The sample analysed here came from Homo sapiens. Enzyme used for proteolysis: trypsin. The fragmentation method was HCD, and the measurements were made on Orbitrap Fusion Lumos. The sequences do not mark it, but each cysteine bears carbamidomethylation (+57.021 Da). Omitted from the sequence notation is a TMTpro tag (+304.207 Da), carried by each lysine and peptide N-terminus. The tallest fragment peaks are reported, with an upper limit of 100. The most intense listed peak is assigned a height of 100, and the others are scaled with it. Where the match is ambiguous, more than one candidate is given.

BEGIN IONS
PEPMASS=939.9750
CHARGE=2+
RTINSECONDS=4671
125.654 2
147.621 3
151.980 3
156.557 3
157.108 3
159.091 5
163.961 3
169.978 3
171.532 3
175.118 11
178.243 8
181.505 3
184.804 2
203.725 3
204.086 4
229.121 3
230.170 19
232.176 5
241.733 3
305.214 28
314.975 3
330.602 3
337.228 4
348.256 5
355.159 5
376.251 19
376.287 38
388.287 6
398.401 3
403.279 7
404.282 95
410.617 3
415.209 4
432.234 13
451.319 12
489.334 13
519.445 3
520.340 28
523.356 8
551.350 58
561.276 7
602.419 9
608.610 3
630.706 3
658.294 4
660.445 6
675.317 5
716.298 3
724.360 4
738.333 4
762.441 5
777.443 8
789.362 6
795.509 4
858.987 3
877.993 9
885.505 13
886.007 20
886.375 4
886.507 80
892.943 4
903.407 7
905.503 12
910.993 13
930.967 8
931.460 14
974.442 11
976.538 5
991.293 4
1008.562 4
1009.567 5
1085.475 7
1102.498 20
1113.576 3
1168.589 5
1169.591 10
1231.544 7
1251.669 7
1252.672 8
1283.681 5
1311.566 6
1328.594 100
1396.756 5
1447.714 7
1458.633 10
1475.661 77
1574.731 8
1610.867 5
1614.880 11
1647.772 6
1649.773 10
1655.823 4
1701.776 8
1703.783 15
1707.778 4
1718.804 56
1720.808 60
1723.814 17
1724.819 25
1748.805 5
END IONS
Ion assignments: 1328.59: y11 | 404.28: b1 | 1475.66: y12 | 551.35: b2 | 376.29: a1 | 305.21: cleaved tag | 1102.50: y9 | 931.46: parent-17^2 | 432.23: y3 | 905.50: b5 | 974.44: y8 | 175.12: y1 | 1458.63: y12-17 | 930.97: parent-18^2 | 523.36: a2 | 777.44: b4 | 1085.48: y9-17 | 1447.71: b10 | 1231.54: y10 | 561.28: y4 | 903.41: y7 | 789.36: y6 | 1311.57: y11-17 | 159.09: imm. W | 675.32: y5 | 976.54: b6 | 355.16: PEQ internal | 658.29: y5-17 | 886.38: y7-17 | 415.21: y3-17 | 738.33: y12^2 | 157.11: y1-18
Match: VFPEQANNNEWAR
Chance of being right: 99%
Other contenders: n/a
Precursor error: +0.5 ppm; Cleavages seen: 11 of 12; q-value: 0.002; Protein: 26S proteasome non-ATPase regulatory subunit 3 (PSMD3, O43242); Organism: Homo sapiens